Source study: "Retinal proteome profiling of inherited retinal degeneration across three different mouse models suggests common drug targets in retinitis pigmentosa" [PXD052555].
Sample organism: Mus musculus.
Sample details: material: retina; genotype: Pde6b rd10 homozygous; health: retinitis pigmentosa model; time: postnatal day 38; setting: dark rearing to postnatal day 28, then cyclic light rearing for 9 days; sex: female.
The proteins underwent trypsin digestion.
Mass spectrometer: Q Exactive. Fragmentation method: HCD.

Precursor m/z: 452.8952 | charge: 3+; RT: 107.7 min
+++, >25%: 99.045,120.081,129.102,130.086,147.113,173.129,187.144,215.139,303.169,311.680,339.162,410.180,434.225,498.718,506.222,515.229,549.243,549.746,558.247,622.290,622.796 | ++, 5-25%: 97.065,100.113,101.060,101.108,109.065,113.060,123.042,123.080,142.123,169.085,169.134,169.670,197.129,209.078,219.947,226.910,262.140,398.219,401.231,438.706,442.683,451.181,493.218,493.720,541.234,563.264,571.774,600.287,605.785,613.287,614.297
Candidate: ITLPVDFVTADK and a calcium ion in place of two protons (+37.947 Da), position not fixed by the fragments
Confidence: 90%
Protein: Phosphoglycerate kinase 1 (Pgk1, P09411)
Position in protein: 280-291
Species: Mus musculus
Precursor neutral mass: 1355.664 Da
Peaks accounted for:
- imm K, 101.11
- imm F, 120.08
- y1-H2O, 129.10
- y1-NH3, 130.09
- y1, 147.11
- a2, 187.14
- b2-H2O, 197.13
- b2, 215.14
- y2, 262.14
- y4, 434.23
- y9-H2O^2+, 506.22
- y9^2+, 515.23
- y10-NH3^2+, 563.26
- y10^2+, 571.77
- y11-H2O^2+, 613.29